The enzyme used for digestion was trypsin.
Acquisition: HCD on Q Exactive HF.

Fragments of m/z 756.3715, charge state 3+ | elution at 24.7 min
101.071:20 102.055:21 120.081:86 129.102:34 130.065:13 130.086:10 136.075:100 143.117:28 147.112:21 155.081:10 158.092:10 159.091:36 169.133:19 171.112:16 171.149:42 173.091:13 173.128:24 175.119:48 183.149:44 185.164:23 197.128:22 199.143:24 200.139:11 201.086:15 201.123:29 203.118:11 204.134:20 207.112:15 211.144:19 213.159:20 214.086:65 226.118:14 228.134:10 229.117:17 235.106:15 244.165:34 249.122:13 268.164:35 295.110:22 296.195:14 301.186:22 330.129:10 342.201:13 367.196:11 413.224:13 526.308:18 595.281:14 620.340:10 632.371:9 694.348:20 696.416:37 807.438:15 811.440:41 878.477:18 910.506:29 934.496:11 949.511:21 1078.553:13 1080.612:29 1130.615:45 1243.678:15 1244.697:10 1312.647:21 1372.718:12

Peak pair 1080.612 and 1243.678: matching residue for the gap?
Peak-to-peak difference 163.066; matches tyrosine (Y), residue mass 163.063.

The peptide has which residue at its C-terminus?
Arginine (R)

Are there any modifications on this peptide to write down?
Yes, oxidation on M2.

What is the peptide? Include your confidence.
1. FM(+15.99)TAEEAVEYGLVDGILTHR: 99%

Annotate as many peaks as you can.
y1 = 175.119, y3 = 413.224, y4 = 526.308, y6 = 696.416, y7 = 811.440, y8 = 910.506, y10 = 1080.612, y11 = 1243.678, y12 = 1372.718, b2 = 295.110, y1-NH3 = 158.092, internal AEE = 330.129, imm E = 102.055, imm F = 120.081, imm Y = 136.075
Probable co-eluting peptide: VVSFEAALVAYADR (2+, m/z 755.90): b2 = 199.143, y5 = 595.281, y6 = 694.348, y7 = 807.438, y8 = 878.477, y9 = 949.511, y10 = 1078.553, y12 = 1312.647